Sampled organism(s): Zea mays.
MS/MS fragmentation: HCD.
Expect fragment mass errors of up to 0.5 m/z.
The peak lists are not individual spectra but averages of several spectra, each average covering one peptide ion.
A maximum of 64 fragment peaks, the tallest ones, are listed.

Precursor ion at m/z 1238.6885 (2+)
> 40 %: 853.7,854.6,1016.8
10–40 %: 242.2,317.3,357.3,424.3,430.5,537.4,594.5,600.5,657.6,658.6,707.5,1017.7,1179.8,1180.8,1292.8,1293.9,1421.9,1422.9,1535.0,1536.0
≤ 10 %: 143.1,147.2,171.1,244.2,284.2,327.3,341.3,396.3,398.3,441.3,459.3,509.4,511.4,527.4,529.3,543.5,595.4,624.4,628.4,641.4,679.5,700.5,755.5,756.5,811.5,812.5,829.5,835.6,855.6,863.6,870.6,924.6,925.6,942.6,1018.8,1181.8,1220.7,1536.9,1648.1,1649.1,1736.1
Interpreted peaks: 143.1: a_2, 147.2: y_1, 171.1: b_2, 242.2: y_2-H2O, 284.2: b_3, 317.3: y_3, 430.5: y_4, 509.4: b_5-H2O, 527.4: b_5, 543.5: y_5, 600.5: y_6, 628.4: b_6, 657.6: y_7, 658.6: y_7 isotope, 811.5: b_8-H2O, 829.5: b_8, 835.6: y_9-H2O, 853.7: y_9, 854.6: y_9 isotope, 924.6: b_9-H2O, 925.6: b_9-NH3, 942.6: b_9, 1016.8: y_10, 1017.7: y_10 isotope, 1179.8: y_11, 1180.8: y_11 isotope, 1292.8: y_12, 1293.9: y_12 isotope, 1421.9: y_13, 1422.9: y_13 isotope, 1535.0: y_14, 1536.0: y_14 isotope, 1648.1: y_15, 1649.1: y_15 isotope
Leading candidate: AVIQDTNSLLELYYPVGGLLGIK
Certainty: secure
Formula: C115H186N26O34
Calculated mass: 2475.3625 Da
Explained intensity: 75%
Backbone bonds with an ion: 17 of 22